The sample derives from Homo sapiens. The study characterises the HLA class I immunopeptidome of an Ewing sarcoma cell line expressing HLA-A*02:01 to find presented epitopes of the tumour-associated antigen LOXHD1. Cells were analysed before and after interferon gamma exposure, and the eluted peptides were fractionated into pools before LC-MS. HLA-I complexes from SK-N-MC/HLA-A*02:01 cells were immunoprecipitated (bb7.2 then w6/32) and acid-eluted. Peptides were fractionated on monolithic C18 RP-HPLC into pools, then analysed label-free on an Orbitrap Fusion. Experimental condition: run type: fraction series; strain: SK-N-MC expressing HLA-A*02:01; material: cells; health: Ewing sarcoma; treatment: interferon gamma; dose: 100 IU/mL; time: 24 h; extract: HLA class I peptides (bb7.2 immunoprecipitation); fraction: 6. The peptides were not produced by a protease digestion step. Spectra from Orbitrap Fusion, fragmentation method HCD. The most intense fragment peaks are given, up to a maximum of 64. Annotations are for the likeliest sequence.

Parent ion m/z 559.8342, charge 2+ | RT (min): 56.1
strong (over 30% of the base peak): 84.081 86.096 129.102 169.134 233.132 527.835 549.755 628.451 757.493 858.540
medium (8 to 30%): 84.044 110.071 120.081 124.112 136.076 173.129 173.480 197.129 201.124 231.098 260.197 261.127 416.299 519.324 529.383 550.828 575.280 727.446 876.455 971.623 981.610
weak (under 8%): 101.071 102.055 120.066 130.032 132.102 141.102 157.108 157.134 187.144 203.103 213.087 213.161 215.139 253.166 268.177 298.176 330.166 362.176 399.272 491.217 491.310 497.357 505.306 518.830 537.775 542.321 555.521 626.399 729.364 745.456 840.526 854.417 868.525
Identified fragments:
- immonium E-H2O, 84.044
- immonium K-NH3, 84.081
- immonium L/I, 86.096
- immonium E, 102.055
- y1, 132.102
- int LT-CO, 187.144
- b2-CH4SO, 197.129
- int TE-CO, 203.103
- int TE-H2O, 213.087
- int VL, 213.161
- int LT, 215.139
- int TE, 231.098
- a2, 233.132
- y2, 260.197
- b2, 261.127
- b3-CH4SO, 298.176
- int TEV, 330.166
- b3, 362.176
- y3-NH3, 399.272
- y3, 416.299
- b4, 491.217
- int VLRK, 497.357
- precursor-CH4SO²⁺, 527.835
- y4, 529.383
- precursor-H2O²⁺, 550.828
- y5, 628.451
- y6, 757.493
- y7-H2O, 840.526
- y7, 858.540
- y8, 971.623
Proposed peptide: M[+15.9949]LTEVLRKL
Match confidence: 99%
Chemical formula: C49H91N13O14S
Calculated mass: 1117.6529 Da
Precursor mass error: +0.8 ppm
Species: Homo sapiens
Residues the ladder does not order: none